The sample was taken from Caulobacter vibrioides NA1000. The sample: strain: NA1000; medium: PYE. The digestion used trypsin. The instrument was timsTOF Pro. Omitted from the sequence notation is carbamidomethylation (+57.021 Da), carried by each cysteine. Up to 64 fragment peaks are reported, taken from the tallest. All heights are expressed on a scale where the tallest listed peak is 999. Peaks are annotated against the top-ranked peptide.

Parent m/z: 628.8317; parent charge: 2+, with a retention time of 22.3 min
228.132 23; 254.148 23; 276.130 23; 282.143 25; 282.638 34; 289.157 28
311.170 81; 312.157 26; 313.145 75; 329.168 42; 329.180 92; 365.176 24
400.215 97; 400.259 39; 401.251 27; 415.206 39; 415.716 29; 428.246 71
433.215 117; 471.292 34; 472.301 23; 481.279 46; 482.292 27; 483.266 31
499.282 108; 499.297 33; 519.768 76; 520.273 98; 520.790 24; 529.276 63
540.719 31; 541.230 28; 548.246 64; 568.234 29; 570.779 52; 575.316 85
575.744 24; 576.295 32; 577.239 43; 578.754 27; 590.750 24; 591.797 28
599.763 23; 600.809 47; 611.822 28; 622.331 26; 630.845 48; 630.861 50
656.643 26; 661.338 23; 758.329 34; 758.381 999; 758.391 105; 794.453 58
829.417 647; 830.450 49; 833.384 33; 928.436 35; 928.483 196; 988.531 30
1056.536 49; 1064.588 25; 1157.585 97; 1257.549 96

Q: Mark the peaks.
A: 289.157 -> y3 +GGR; 433.215 -> y5 +GS; 548.246 -> y6 +D; 661.338 -> y7 +L; 758.381 -> y8 +P; 829.417 -> y9 +A; 415.206 -> y9++; 928.483 -> y10 +V; 1056.536 -> y11 +Q; 1157.585 -> y12 +T; 329.180 -> b3 +VTQ; 428.246 -> b4 +V; 499.282 -> b5 +A; 519.768 -> y11-H2O++; 570.779 -> y12-NH3++; 311.170 -> b3-H2O; 312.157 -> b3-NH3; 481.279 -> b5-H2O; 471.292 -> a5; 228.132 -> internal QV; 400.215 -> internal TQVA; 520.273 -> y11-H2O++ M+1

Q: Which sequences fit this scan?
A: VTQVAPLDGSGGR [99%]

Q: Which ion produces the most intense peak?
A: The identity of the m/z 758.381 peak is y8: the last 8 residues (PLDGSGGR), charge 1+.

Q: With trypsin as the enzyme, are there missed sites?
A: It has none.

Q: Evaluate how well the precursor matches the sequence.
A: Referenced to the computed m/z of 628.8333, the error is -2.6 ppm.